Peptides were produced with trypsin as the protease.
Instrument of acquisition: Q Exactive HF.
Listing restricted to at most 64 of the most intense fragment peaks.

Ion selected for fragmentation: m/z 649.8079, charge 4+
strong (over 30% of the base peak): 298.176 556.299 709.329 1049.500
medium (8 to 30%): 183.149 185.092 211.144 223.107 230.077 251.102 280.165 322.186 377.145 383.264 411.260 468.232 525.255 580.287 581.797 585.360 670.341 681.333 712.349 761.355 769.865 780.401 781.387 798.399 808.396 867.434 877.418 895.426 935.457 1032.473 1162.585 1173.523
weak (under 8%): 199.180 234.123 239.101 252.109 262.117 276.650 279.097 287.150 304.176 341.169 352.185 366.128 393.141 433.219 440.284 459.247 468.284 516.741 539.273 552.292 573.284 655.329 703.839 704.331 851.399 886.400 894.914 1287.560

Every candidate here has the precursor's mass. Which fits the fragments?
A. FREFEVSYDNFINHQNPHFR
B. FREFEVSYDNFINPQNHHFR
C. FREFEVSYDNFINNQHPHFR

Answer: A

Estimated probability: 0.99
Peak assignments:
223.107,internal SY-CO
230.077,internal DN
234.123,internal NF-CO
251.102,internal SY
252.109,internal NH
262.117,internal NF
279.097,internal YD
287.150,b2-NH3
304.176,b2
322.186,y2
366.128,internal SYD
377.145,internal DNF
393.141,internal YDN
433.219,b3
459.247,y3
468.232,y7++
516.741,y8-NH3++
525.255,y8++
539.273,y4-NH3
552.292,a4
556.299,y4
573.284,y9-NH3++
580.287,b4
581.797,y9++
655.329,y10++
670.341,y5
681.333,a5
703.839,y11-NH3++
709.329,b5
712.349,y11++
761.355,y12-NH3++
769.865,y12++
780.401,a6
798.399,y6
808.396,b6
851.399,y13++
867.434,a7
877.418,b7-H2O
886.400,y14-NH3++
894.914,y14++
895.426,b7
935.457,y7
1032.473,y8-NH3
1049.500,y8
1162.585,y9
1173.523,b9
1287.560,b10